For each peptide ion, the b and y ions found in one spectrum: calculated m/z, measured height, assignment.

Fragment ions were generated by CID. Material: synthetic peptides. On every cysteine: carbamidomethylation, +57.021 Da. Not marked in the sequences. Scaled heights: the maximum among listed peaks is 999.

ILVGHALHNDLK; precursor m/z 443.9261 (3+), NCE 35
147.1128 20 y1
227.1754 180 b2
260.1969 240 y2
326.2438 20 b3
421.2558 20 b8++
474.2565 30 y8++
502.7672 110 y9++
535.7907 669 b10++
552.3015 999 y10++
592.3328 20 b11++
608.8435 300 y11++
626.3256 20 y5

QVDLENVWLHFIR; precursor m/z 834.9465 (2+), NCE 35
288.2030 53 y2
435.2714 315 y3
542.8062 53 y8++
572.3303 736 y4
663.8695 315 y10++
685.4144 421 y5
699.3308 105 b6
721.3830 315 y11++
770.9172 53 y12++
798.3992 263 b7
871.4937 999 y6
970.5621 210 y7
984.4785 53 b8
1084.6051 473 y8
1097.5626 105 b9
1213.6477 263 y9
1234.6215 105 b10
1326.7317 105 y10
1441.7587 158 y11
1494.7739 105 b12

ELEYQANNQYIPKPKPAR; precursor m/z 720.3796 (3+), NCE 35
243.1339 30 b2
284.6819 40 y5++
343.2088 10 y3
348.7294 10 y6++
372.1765 40 b3
397.2558 90 y7++
453.7978 60 y8++
471.3038 10 y4
535.2399 50 b4
568.3566 80 y5
599.3588 50 y10++
656.3802 170 y11++
663.2985 60 b5
696.4515 100 y6
713.4017 290 y12++
734.3356 20 b6
748.9202 999 y13++
793.5043 50 y7
796.3912 20 b13++
812.9495 569 y14++
894.4812 559 y15++
906.5883 10 y8
908.9650 20 b15++
959.0025 310 y16++
1366.6273 20 b11

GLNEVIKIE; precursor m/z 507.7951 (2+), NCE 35
148.0604 110 y1
171.1128 70 b2
261.1445 549 y2
285.1557 80 b3
377.7265 80 b7++
389.2395 999 y3
414.1983 400 b4
422.7424 789 y7++
434.2686 110 b8++
479.2844 80 y8++
502.3235 490 y4
513.2667 130 b5
601.3920 689 y5
626.3508 849 b6
730.4345 210 y6
754.4457 420 b7
844.4775 210 y7
867.5298 739 b8